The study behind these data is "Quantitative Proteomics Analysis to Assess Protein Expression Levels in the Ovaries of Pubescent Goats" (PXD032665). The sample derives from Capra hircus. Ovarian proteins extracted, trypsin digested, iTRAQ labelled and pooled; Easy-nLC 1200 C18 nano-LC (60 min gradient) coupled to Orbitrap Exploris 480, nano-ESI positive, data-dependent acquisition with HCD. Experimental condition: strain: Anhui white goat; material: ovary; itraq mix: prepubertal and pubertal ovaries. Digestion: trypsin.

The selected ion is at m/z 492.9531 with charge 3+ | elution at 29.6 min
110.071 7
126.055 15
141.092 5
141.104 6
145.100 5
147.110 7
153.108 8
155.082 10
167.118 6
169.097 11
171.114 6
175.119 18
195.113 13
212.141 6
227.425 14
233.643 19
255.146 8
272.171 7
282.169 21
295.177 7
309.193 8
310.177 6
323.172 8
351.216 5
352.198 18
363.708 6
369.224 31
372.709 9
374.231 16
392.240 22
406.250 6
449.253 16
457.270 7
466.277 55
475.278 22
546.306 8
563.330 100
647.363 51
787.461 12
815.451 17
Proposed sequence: [iTRAQ8plex]-STPGPAVPPPPR (secure)
Calculated mass: 1475.8403 Da | Share of listed intensity explained: 79% | Cleavages seen: 8 of 11 | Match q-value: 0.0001 | Protein match: Transmembrane protein 163 (TMEM163, A0A452G2E1) | Protein's organism: Capra hircus | Measured neutral mass: 1475.837 Da
Fragment assignments:
int PA-CO: 141.104
int PG: 155.082
int PP-CO: 167.118
int PA: 169.097
int AV: 171.114
y_1: 175.119
int PP: 195.113
y_4++: 233.643
y_2-NH3: 255.146
y_2: 272.171
y_5++: 282.169
int PGPA: 323.172
y_3-H2O: 351.216
y_3-NH3: 352.198
y_3: 369.224
b_1: 392.240
y_4-NH3: 449.253
y_4: 466.277
b_2-H2O: 475.278
y_5-NH3: 546.306
y_5: 563.330
b_4: 647.363
a_6: 787.461
b_6: 815.451